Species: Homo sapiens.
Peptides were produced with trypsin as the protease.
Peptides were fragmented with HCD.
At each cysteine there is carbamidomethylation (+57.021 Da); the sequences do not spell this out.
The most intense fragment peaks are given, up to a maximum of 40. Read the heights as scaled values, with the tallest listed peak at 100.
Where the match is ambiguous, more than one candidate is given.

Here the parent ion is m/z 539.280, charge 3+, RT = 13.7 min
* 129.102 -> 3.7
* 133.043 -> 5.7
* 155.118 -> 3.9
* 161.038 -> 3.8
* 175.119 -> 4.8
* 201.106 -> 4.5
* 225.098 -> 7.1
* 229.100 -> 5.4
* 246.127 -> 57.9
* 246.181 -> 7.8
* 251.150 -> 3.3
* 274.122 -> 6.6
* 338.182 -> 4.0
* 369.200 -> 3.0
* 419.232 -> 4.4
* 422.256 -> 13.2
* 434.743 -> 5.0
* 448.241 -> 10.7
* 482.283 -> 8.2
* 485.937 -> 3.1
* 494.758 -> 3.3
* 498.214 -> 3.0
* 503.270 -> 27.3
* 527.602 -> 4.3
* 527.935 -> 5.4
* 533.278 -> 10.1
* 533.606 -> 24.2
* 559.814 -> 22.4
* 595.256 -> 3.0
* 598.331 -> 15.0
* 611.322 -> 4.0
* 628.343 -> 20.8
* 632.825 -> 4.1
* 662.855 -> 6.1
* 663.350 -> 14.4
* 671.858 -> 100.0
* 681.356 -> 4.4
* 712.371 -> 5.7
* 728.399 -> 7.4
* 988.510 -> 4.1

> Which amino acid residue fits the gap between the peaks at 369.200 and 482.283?
The spacing of 113.083 matches leucine or isoleucine (L/I), whose residue mass is 113.084.

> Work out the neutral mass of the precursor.
It comes to 1614.818 Da, via (m/z − 1.00728) × 3.

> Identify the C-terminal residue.
Arginine (R)

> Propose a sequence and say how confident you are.
#1 CISHLHRTELHGR [very high, 99%]

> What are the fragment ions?
ion	m/z
y11++	671.858
a2	246.127
y8++	503.270
p-NH3+++	533.606
y9++	559.814
y10++	628.343
y11-NH3++	663.350
y11+++	448.241
p-H2O+++	533.278
y4	482.283
y12++	728.399
internal SH	225.098
b2	274.122
y11-H2O++	662.855
a1	133.043
y6	712.371
y7++	434.743
y1	175.119
y10+++	419.232
y8-NH3	988.510
y5	611.322
internal ISH	338.182
y8-NH3++	494.758
internal HL	251.150
y12+++	485.937
y3	369.200
b4	498.214